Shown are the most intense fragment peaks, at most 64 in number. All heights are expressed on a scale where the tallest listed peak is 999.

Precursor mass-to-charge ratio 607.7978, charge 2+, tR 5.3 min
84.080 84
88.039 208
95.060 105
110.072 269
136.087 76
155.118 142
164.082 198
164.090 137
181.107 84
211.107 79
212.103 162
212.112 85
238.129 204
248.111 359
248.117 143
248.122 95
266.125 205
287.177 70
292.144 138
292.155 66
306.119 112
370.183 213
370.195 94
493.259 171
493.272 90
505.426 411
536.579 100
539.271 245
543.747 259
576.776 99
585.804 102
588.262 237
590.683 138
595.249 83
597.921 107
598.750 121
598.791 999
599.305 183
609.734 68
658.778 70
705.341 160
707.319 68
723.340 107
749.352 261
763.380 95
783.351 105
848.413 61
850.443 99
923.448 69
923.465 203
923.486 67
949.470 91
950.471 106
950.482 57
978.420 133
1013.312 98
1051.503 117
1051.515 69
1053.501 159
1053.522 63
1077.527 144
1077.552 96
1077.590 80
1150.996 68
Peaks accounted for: no ion series assigned
Best match: not identified
Neutral mass: 1213.581 Da

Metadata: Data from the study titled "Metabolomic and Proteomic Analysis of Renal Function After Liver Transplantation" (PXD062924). The sample is from Homo sapiens. Sample details: run type: pooled QC; method: iterative MS/MS, 4 µl injection, HSA/immunoglobulin depleted. The digest was prepared with trypsin. Ion dissociation was performed by CID.